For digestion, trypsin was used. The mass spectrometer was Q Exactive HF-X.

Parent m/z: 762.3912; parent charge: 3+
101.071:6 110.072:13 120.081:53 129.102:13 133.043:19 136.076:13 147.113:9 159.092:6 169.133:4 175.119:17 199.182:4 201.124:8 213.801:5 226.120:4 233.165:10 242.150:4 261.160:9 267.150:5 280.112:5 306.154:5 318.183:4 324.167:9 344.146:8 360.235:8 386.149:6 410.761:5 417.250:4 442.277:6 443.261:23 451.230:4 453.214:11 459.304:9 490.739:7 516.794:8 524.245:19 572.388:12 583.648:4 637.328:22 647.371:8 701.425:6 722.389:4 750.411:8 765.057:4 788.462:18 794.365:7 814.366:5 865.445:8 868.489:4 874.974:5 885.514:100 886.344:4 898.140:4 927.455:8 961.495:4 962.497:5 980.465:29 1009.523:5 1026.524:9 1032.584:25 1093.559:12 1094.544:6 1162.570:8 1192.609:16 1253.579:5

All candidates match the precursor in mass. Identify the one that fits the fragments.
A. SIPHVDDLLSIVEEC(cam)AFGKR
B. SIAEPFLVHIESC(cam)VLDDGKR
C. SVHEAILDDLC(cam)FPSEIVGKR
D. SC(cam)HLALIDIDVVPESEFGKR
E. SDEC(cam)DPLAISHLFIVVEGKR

(C)

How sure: confident
Explained peaks: y8 = 885.514, Imm-F = 120.081, b9 = 980.465, y9 = 1032.584, y8++ = 443.261, b6 = 637.328, Imm-C(cam) = 133.043, b5 = 524.245, y7 = 788.462, y1 = 175.119, y10 = 1192.609, Imm-H = 110.072, y5 = 572.388, b10 = 1093.559, b4 = 453.214, b3 = 324.167, y4 = 459.304, b8 = 865.445, y3 = 360.235, int(LDD) = 344.146, b7 = 750.411, y9++ = 516.794, b9++ = 490.739, y4-NH3 = 442.277, y6 = 701.425, b11 = 1253.579, b3-H2O = 306.154, y8-NH3 = 868.489, int(HEAI) = 451.230